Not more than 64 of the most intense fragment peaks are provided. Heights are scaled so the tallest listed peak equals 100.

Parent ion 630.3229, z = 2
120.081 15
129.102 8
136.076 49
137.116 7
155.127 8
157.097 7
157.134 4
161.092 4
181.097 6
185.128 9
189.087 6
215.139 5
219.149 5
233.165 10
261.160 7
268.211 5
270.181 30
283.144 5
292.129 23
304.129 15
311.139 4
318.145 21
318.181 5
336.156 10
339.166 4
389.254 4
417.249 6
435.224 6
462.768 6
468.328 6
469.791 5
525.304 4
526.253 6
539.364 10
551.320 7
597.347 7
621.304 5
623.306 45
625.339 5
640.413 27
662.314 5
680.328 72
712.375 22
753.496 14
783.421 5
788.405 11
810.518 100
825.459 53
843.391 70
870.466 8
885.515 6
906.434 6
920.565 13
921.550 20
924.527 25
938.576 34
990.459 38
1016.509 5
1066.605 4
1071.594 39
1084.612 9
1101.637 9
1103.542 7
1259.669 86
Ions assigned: y_1 +K[+8.0142] (155.127), y_5 (526.253), y_6 +P (623.306), y_7 +G (680.328), y_8 +Y (843.391), y_9 +F (990.459), y_10 +L (1103.542), b_2 +GV (157.097), b_3 +L (270.181), b_4 +F (417.249), y_1-H2O (137.116), a_2 (129.102), a_4 (389.254), YGP internal (318.145), immonium F (120.081), immonium Y (136.076)
Sequence: GVLFYGPPGC[+57.0215]GK[+8.0142] (0.99)
Modified residues: carbamidomethylation on C10 and a heavy SILAC label on K12 | Chemical formula: C52[13C]6H86N12[15N]2O15S | Monoisotopic mass: 1258.6260 Da | Error: +4.2 ppm | Explained intensity: 36% | Organism: Homo sapiens | Residues whose order the peaks leave open: G1-V2, P8-G11

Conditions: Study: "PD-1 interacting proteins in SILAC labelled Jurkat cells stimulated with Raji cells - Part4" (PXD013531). This sample is of Homo sapiens origin. Sample details: strain: Jurkat T cells with heavy-labelled Raji B cells; material: PD-1-OST affinity-purified complexes from cell lysate; extract: Strep-Tactin affinity purification. Protease for the digest: trypsin. Source instrument: Orbitrap Fusion Lumos. The software merged each recognised isotope cluster into one peak at charge 1.